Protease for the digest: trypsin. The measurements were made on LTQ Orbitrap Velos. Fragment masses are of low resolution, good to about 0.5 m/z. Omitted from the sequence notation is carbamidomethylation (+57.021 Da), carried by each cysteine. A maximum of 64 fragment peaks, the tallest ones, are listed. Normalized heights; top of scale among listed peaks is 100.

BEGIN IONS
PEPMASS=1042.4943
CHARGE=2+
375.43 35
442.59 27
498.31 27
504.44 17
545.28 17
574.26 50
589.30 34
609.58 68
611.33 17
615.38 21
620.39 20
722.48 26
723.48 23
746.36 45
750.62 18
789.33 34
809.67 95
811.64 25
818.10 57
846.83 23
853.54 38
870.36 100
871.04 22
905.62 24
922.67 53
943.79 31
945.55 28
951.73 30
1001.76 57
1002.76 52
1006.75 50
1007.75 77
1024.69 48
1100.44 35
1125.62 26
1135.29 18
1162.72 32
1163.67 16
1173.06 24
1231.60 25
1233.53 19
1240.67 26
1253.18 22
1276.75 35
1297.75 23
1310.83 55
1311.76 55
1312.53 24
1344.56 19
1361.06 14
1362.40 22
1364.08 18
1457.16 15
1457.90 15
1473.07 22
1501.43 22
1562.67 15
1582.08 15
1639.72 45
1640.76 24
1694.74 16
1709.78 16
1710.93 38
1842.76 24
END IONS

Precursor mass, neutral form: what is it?
The expression (m/z − 1.00728) × 2 evaluates to 2082.974 Da.

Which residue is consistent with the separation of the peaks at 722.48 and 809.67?
The step is 87.19; serine (S) has residue mass 87.03 and matches it.

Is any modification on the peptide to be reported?
Yes, the peptide is modified: cyclisation to pyroglutamate on the N-terminus.

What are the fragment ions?
mz,ion
870.36,y(16)++
809.67,y(7)
609.58,y(5)
1310.83,y(12)
1311.76,y(12) M+1
922.67,y(8)
375.43,y(3)
1162.72,b(11)
722.48,y(6)
905.62,y(17)++ or y(8)-NH3
1163.67,b(11) M+1
1457.90,b(14)-H2O

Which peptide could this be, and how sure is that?
(pyro)-QYAPMSIADMALSLYAAER (99%)

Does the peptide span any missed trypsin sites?
Zero.